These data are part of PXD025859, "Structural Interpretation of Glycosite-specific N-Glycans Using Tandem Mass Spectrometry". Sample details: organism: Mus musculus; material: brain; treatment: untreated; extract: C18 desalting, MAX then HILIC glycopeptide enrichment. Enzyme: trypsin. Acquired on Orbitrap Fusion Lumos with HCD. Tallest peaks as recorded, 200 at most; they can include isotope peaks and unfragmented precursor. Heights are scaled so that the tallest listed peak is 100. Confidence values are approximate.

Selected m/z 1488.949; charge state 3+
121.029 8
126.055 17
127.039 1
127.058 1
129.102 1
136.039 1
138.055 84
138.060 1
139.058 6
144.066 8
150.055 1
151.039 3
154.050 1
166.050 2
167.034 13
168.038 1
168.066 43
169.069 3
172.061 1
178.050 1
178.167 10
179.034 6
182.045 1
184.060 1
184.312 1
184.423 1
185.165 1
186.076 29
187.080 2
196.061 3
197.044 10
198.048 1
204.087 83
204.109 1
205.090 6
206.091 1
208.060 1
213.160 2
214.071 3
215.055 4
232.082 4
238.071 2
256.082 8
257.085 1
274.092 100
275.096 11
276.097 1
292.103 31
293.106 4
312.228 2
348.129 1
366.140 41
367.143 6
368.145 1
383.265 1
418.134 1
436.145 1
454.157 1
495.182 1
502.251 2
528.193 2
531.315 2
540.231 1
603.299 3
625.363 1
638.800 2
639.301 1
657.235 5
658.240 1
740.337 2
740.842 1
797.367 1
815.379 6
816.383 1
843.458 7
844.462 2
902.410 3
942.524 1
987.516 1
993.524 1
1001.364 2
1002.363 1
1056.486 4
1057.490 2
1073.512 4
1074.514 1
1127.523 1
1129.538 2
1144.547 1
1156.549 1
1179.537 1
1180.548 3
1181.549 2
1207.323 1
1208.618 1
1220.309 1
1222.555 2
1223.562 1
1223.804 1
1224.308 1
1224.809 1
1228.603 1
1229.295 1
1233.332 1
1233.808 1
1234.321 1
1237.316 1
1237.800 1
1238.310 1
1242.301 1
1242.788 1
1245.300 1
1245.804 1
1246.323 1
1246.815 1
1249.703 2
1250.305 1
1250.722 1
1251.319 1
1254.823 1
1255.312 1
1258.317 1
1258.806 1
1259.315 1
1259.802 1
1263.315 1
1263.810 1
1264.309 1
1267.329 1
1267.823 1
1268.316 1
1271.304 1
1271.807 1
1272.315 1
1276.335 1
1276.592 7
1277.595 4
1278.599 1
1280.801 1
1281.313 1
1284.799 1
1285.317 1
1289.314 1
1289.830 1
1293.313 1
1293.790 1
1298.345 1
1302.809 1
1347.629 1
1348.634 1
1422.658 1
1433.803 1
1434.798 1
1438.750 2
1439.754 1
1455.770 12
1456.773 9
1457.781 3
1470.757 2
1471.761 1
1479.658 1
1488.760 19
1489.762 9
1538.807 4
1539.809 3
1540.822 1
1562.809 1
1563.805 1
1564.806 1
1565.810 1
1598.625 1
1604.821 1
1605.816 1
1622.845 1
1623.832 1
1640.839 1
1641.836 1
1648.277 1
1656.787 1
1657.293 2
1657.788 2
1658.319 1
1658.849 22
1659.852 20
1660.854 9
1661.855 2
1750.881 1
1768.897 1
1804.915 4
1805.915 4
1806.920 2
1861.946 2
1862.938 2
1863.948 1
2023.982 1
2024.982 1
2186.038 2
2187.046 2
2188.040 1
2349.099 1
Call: VLVAPPSEEAN(+3007.06)TTK via the M+2 peak [fairly high]
PTMs: an N-glycan of composition HexNAc5Hex6Fuc1NeuAc3 on N11; Formula: C178H292N24O106; Theoretical neutral mass: 4461.8196 Da; Bonds covered: 3 of 13; Source protein: Excitatory amino acid transporter 2 (Slc1a2, P43006); Position in protein: 195-208; Precursor neutral mass: 4463.825 Da (M+2 peak); Order not fixed by the main ion series: V1-L2, P5-K14
Labelled peaks: y10 = 1073.512, b2 = 213.160, b3 = 312.228, b4 = 383.265, y1-H2O = 129.102, y10-NH3 = 1056.486, HexNAc fragment = 138.055, HexNAc fragment = 144.066, HexNAc-2H2O = 168.066, HexNAc-H2O = 186.076, HexNAc = 204.087, NeuAc-H2O = 274.092, NeuAc = 292.103, HexHexNAc = 366.140, Hex2HexNAc = 528.193, HexHexNAcNeuAc = 657.235, Y0 = 1455.770, Y1 = 1658.849, Y1+Fuc = 1804.915, Y2 = 1861.946, Y3 = 2023.982, Y4 = 2186.038, int. PPSEE = 540.231, HexNAc fragment isotope = 139.058, HexNAc-2H2O isotope = 169.069, HexNAc-H2O isotope = 187.080, HexNAc isotope = 205.090, HexNAc 2nd isotope = 206.091, NeuAc-H2O isotope = 275.096, NeuAc-H2O 2nd isotope = 276.097, NeuAc isotope = 293.106, HexHexNAc isotope = 367.143, HexHexNAc 2nd isotope = 368.145, HexHexNAcNeuAc isotope = 658.240, y10-NH3 isotope = 1057.490, y10 isotope = 1074.514, Y0 isotope = 1456.773, Y0 2nd isotope = 1457.781, Y1 isotope = 1659.852, Y1 2nd isotope = 1660.854, Y1 3rd isotope = 1661.855, Y1+Fuc isotope = 1805.915, Y1+Fuc 2nd isotope = 1806.920, Y2 isotope = 1862.938, Y2 2nd isotope = 1863.948, Y3 isotope = 2024.982, Y4 isotope = 2187.046, Y4 2nd isotope = 2188.040